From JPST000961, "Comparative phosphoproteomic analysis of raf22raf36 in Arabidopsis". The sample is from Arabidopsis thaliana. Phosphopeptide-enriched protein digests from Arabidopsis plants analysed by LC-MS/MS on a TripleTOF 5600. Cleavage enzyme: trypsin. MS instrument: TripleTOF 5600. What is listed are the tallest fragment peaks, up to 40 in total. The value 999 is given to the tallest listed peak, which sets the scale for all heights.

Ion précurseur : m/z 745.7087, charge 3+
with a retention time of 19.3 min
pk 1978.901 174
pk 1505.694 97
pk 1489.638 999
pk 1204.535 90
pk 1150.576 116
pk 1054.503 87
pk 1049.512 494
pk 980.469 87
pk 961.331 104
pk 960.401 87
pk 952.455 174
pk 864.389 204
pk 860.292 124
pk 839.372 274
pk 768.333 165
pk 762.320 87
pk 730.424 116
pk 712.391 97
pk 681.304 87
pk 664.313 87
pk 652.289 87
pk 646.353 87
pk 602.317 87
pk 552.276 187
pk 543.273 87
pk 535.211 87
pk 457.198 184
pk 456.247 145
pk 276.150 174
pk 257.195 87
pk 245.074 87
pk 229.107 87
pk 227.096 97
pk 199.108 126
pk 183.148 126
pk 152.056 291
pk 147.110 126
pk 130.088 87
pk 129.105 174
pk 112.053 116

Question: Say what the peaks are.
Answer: 1049.512 -> y9 | 839.372 -> y7 | 552.276 -> y4 | 129.105 -> b2++ | 276.150 -> y2 | 952.455 -> y8 | 1978.901 -> y17 | 768.333 -> y6 | 456.247 -> int. ETKP | 147.110 -> y1 | 199.108 -> int. TP | 1150.576 -> y10 | 227.096 -> int. PE | 712.391 -> b6-H2O | 1505.694 -> y13 | 130.088 -> y1-NH3 | 245.074 -> int. DE | 257.195 -> b2 | 543.273 -> b9++ | 602.317 -> b5 | 681.304 -> y5 | 980.469 -> b17++

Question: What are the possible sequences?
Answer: KKDETKPEETPIASEFEQ[Deamidated]K
Confidence in the match: 99%